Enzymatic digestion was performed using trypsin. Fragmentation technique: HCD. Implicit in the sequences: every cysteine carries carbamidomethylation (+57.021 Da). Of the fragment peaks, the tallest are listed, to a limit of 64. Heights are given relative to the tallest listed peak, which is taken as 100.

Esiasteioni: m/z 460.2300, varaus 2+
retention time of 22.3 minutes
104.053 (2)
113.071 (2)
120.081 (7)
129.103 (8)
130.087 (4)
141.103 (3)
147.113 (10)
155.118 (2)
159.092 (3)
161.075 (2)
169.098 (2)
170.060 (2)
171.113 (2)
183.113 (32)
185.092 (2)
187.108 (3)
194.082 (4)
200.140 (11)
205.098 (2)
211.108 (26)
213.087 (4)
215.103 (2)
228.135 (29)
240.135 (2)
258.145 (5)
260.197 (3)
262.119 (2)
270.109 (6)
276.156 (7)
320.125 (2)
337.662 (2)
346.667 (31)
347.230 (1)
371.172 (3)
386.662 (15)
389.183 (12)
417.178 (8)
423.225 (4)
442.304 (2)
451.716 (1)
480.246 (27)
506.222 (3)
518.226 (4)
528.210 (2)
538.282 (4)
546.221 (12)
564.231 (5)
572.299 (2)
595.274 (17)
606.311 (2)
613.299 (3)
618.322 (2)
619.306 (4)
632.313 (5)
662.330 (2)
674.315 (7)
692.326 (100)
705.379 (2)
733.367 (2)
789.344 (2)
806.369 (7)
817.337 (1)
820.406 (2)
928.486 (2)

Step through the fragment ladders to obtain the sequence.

Precursor: m/z 460.2300; charge: 2+; neutral mass: 918.445 Da.

We read the y series from the C-terminus, starting from water plus a proton (19.018):
y1 147.113: +128.095 = K
y2 276.156: +129.043 = E
y3 423.225: +147.069 = F
y4 480.246: +57.021 = G
y5 595.274: +115.028 = D
y6 692.326: +97.052 = P
y7 806.369: +114.043 = N
Difference between MH+ and the last y ion: 113.08 = L/I

The peptide comes out as LNPDGFEK, calculated mass 918.445 Da. Note that the steps do not separate L from I.

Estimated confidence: very strong
Explained peaks:
F immonium 120.081
y(1)-H2O 129.103
y(1)-NH3 130.087
y(1) 147.113
PD-CO internal 185.092
a(2) 200.140
GF internal 205.098
b(2)-NH3 211.108
PD internal 213.087
b(2) 228.135
y(2)-H2O 258.145
PDG internal 270.109
y(2) 276.156
DGF internal 320.125
y(6)-H2O(2+) 337.662
y(6)(2+) 346.667
PDGF internal 417.178
y(3) 423.225
precursor-NH3(2+) 451.716
y(4) 480.246
PDGFE internal 546.221
y(5) 595.274
y(6)-H2O 674.315
y(6) 692.326
y(7)-NH3 789.344
y(7) 806.369